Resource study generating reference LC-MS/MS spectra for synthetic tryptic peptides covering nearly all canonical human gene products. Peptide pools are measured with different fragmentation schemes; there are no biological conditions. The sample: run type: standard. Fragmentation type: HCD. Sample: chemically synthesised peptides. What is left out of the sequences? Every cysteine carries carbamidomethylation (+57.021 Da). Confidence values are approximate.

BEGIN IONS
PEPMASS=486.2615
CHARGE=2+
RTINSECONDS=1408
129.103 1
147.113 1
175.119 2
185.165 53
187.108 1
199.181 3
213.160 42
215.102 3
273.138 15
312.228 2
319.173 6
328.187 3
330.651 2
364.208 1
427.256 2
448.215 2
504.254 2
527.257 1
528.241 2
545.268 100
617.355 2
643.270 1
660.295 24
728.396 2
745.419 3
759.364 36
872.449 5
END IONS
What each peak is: 175.119 -> y1 | 319.173 -> y3 | 448.215 -> y4 | 545.268 -> y5 | 273.138 -> y5²⁺ | 660.295 -> y6 | 330.651 -> y6²⁺ | 759.364 -> y7 | 872.449 -> y8 | 213.160 -> b2 | 312.228 -> b3 | 427.256 -> b4 | 527.257 -> y5-H2O | 528.241 -> y5-NH3 | 643.270 -> y6-NH3 | 185.165 -> a2 | 187.108 -> internal VD-CO | 215.102 -> internal VD | 328.187 -> internal LVD
Interpretation: VLVDPESGR
Certainty: 99%
Other candidates: nothing close
PTMs: none
Error: +0.1 ppm
Matched intensity: 95%
Measured neutral mass: 970.508 Da